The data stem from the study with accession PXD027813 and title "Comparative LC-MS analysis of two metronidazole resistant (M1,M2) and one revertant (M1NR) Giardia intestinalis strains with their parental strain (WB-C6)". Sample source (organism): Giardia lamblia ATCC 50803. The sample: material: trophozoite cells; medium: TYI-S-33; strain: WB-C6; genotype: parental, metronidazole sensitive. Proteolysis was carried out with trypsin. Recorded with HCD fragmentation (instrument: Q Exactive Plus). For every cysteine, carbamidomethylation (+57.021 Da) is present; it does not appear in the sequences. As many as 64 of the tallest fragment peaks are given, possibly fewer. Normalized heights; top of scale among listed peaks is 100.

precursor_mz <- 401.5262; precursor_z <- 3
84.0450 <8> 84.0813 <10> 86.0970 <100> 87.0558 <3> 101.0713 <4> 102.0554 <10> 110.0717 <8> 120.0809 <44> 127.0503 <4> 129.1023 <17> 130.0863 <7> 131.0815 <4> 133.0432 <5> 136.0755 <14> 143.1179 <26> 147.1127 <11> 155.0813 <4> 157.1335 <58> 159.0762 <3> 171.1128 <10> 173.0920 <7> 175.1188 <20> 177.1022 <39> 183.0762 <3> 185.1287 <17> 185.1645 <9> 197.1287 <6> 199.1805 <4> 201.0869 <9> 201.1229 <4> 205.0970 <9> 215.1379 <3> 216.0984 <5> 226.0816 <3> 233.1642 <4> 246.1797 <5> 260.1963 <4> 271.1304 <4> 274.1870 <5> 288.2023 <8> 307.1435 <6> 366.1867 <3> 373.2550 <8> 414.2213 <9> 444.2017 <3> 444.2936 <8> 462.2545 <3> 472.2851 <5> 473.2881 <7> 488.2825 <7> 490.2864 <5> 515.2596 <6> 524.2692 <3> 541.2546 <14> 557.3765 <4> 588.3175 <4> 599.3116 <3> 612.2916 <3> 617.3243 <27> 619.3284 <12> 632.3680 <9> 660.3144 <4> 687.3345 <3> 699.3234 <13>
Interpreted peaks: 84.05 imm. E-H2O | 84.08 imm. K-NH3 | 102.06 imm. E | 110.07 imm. H | 120.08 imm. F | 129.10 y1-H2O | 130.09 y1-NH3 | 133.04 imm. C(cam) | 147.11 y1 | 177.10 a2 | 205.10 b2 | 271.13 y4 2+ | 307.14 y2 | 444.20 y3 | 541.25 y4 | 612.29 y5 | 699.32 y6
Candidate peptides: {"GFEAVSAPHCK": "99%"}
Modified residues: only the fixed ones | Theoretical neutral mass: 1201.5550 Da | Mass error: +1.5 ppm | Share of listed intensity explained: 31% | Cleavages seen: 7 of 10 | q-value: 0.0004 | Neutral mass: 1201.557 Da